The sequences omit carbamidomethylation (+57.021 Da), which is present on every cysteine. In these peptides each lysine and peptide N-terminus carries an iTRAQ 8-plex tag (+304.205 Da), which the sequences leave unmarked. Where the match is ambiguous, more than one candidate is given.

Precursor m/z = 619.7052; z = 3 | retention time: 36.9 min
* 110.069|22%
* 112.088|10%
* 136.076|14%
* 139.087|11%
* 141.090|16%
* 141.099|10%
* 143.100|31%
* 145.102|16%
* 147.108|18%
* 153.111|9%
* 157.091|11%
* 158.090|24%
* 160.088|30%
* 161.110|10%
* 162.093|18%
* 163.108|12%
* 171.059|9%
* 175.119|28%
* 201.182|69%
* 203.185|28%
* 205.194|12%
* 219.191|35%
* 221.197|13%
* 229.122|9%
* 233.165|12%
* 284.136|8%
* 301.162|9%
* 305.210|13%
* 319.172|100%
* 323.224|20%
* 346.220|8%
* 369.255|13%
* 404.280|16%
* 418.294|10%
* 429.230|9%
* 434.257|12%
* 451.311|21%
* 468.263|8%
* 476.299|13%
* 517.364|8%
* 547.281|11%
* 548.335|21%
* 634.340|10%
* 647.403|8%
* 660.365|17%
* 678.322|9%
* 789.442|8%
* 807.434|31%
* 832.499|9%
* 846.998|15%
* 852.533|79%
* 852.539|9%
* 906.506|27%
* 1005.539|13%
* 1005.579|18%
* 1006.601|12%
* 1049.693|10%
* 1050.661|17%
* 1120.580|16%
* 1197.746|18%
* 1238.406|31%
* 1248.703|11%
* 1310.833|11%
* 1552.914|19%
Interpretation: KDVVFLIDGSR [high, 99%]
Chemical formula: C70[13C]14H141N21[15N]2O23
Mass error: -2.3 ppm
Bonds covered: 8 of 10
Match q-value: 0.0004
Organism: Mus musculus
Observed mass: 1856.094 Da
Stretches of unproven order: I7-D8, G9-S10
Explained peaks:
* 110.069|22% (?)
* 112.088|10% (imm R-NH3)
* 136.076|14% (?)
* 139.087|11% (?)
* 141.090|16% (?)
* 141.099|10% (?)
* 143.100|31% (?)
* 145.102|16% (?)
* 147.108|18% (?)
* 153.111|9% (?)
* 157.091|11% (?)
* 158.090|24% (y1-NH3+)
* 160.088|30% (y3++)
* 161.110|10% (?)
* 162.093|18% (?)
* 163.108|12% (?)
* 171.059|9% (?)
* 175.119|28% (y1+)
* 201.182|69% (?)
* 203.185|28% (?)
* 205.194|12% (?)
* 219.191|35% (?)
* 221.197|13% (?)
* 229.122|9% (?)
* 233.165|12% (?)
* 284.136|8% (?)
* 301.162|9% (y3-H2O+)
* 305.210|13% (intact tag)
* 319.172|100% (y3+)
* 323.224|20% (?)
* 346.220|8% (?)
* 369.255|13% (b1++)
* 404.280|16% (?)
* 418.294|10% (?)
* 429.230|9% (?)
* 434.257|12% (?)
* 451.311|21% (?)
* 468.263|8% (?)
* 476.299|13% (b3++)
* 517.364|8% (?)
* 547.281|11% (y5+)
* 548.335|21% (?)
* 634.340|10% (?)
* 647.403|8% (b6-NH3++)
* 660.365|17% (y6+)
* 678.322|9% (?)
* 789.442|8% (?)
* 807.434|31% (y7+)
* 832.499|9% (?)
* 846.998|15% (?)
* 852.533|79% (?)
* 852.539|9% (b2+)
* 906.506|27% (y8+)
* 1005.539|13% (?)
* 1005.579|18% (y9+)
* 1006.601|12% (?)
* 1049.693|10% (?)
* 1050.661|17% (b4+)
* 1120.580|16% (y10+)
* 1197.746|18% (b5+)
* 1238.406|31% (?)
* 1248.703|11% (?)
* 1310.833|11% (b6+)
* 1552.914|19% (?)

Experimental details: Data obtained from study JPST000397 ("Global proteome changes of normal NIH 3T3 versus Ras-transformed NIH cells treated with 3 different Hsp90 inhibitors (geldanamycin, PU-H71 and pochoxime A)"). Source organism: Mus musculus. Digested with trypsin. MS instrument: TripleTOF 5600.